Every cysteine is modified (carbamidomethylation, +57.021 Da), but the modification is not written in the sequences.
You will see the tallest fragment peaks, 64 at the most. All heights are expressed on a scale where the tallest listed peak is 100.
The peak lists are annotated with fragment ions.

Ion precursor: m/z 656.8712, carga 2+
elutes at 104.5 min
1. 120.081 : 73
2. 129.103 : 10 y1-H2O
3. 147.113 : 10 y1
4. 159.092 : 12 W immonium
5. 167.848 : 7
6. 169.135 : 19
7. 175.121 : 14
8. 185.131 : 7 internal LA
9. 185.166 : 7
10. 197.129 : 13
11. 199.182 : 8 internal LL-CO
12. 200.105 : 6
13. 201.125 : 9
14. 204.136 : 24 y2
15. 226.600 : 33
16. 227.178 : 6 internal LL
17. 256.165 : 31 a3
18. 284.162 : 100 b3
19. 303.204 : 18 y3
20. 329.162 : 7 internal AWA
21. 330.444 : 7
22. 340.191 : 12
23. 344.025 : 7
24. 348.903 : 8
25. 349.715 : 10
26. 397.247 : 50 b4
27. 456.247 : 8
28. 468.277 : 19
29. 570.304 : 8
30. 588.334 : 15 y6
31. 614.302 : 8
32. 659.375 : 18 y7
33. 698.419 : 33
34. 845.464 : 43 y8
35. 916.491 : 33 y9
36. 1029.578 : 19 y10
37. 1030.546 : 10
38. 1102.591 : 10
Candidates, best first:
- [Acetyl]-AGLLAWAADVVGK - 99%
PTMs: acetylation on the N-terminus; Molecular formula: C61H97N15O17; Matched intensity: 56%; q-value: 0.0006; Neutral mass: 1311.728 Da

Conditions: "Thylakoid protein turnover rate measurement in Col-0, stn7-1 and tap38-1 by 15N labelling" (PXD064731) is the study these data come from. This sample is of Arabidopsis thaliana origin. Recorded for this sample: strain: Col-0; genotype: wild type; treatment: 15N metabolic labelling. The protease here was trypsin. Instrument used: Orbitrap Exploris 240. Fragmentation used: HCD.